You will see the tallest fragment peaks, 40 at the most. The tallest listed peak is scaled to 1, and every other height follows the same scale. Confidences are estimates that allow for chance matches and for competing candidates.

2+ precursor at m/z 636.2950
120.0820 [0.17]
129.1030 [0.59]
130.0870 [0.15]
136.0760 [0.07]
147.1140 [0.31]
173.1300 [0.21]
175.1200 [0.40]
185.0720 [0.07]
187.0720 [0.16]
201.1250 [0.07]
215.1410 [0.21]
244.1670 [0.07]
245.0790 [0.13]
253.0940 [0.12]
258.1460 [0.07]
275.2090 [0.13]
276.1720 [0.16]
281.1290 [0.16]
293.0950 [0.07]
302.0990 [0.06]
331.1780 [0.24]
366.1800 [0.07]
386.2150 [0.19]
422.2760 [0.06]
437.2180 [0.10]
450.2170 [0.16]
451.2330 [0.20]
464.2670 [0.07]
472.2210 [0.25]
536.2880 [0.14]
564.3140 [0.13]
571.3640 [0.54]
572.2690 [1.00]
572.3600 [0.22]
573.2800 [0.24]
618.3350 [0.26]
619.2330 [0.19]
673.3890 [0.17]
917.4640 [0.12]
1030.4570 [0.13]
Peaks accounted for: 147.11 [y1 +K]; 275.21 [y2 +K]; 673.39 [y6]; 917.46 [y8 +DE]; 129.10 [y1-H2O]; 130.09 [y1-NH3]; 572.27 [y11-NH3++]; 302.10 [int GED]
Candidate sequences:
1. [-17.0265]-QGGEDETPEAKK - fairly high, 90%
Chemical formula: C52H82N14O23 | Error: +6.1 ppm | Bond coverage: 4 of 11 | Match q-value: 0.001 | Neutral mass: 1270.575 Da | Order not shown by the fragments: Q1-E4, D5-E6, T7-A10

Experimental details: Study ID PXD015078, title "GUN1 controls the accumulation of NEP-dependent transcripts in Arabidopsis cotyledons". The origin of the sample is Arabidopsis thaliana. Sample details: strain: Col-0; genotype: wild type; material: seedlings (cotyledons); treatment: lincomycin; time: 6 days after sowing; extract: soluble protein fraction. The digestion used trypsin. Instrument | Q Exactive.